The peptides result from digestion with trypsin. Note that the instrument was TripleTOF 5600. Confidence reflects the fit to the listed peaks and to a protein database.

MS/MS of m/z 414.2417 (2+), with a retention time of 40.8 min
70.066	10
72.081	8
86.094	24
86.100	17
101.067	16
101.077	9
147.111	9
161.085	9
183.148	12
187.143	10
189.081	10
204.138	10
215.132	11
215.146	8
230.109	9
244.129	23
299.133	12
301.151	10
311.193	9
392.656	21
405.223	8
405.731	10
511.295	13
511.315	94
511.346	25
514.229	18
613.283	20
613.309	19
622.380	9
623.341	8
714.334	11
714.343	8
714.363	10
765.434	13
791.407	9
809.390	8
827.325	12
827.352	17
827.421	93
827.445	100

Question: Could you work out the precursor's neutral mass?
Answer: Applying (m/z − 1.00728) × 2 yields 826.469 Da.

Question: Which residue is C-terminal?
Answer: That is lysine (K).

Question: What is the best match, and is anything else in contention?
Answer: TSQPPIGK
P(correct): 0.99

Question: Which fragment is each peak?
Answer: {"immonium P": 70.066, "immonium L/I": 86.094, "y1": 147.111, "b2": 189.081, "y2": 204.138, "b3-H2O": 299.133, "precursor-H2O²⁺": 405.223, "precursor-NH3²⁺": 405.731, "y5": 511.315, "y6-NH3": 622.380}

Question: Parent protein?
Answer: DegV family protein (Lreu_0772, A5VJL2, Limosilactobacillus reuteri), residues 62 to 69.

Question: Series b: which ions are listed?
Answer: b2.